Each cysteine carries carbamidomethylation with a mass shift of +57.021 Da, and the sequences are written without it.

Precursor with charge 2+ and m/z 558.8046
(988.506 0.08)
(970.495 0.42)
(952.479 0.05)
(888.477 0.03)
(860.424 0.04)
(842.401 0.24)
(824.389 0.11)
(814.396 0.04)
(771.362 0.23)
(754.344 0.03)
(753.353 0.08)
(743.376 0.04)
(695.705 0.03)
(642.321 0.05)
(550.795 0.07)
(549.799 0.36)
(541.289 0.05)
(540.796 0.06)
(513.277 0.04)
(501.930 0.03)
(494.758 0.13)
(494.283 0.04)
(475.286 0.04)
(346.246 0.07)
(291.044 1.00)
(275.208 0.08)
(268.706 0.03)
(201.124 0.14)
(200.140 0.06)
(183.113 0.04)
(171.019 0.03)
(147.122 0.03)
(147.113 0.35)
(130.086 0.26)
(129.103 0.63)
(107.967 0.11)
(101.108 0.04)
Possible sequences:
1. EVQREEAKK	99%
Molecular formula: C46H81N15O17 | Error: +1.0 ppm | Explained intensity: 64% | From protein: Small ribosomal subunit protein bS6 (rpsF, Q2SWJ9) | Position in protein: 105-113 | Taxon: Burkholderia thailandensis | Observed mass: 1115.595 Da | Order taken from the database: V2-R4
Labelled peaks: 147.113 is y1 | 275.208 is y2 | 346.246 is y3 | 475.286 is y4 | 494.283 is y8(2+) | 513.277 is b4 | 642.321 is b5 | 771.362 is b6 | 842.401 is b7 | 970.495 is b8 | 129.103 is y1-H2O | 130.086 is y1-NH3 | 753.353 is b6-H2O | 754.344 is b6-NH3 | 824.389 is b7-H2O | 952.479 is b8-H2O | 201.124 is a2 | 549.799 is parent-H2O(2+) | 200.140 is internal-AK | 101.108 is imm K

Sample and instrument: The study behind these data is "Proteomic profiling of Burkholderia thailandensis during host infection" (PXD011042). Organisms in this study: Homo sapiens and Burkholderia thailandensis. Click reaction with biotin-alkyne and streptavidin enrichment; short SDS-PAGE lane cut into 10 bands, in-gel trypsin digestion; nanoLC C18 coupled to Q Exactive, data-dependent top-15, label-free spectral counting. Conditions of this sample: extract: total lysate (input); fraction: gel band 9. The enzyme used for digestion was trypsin. Which instrument? Q Exactive.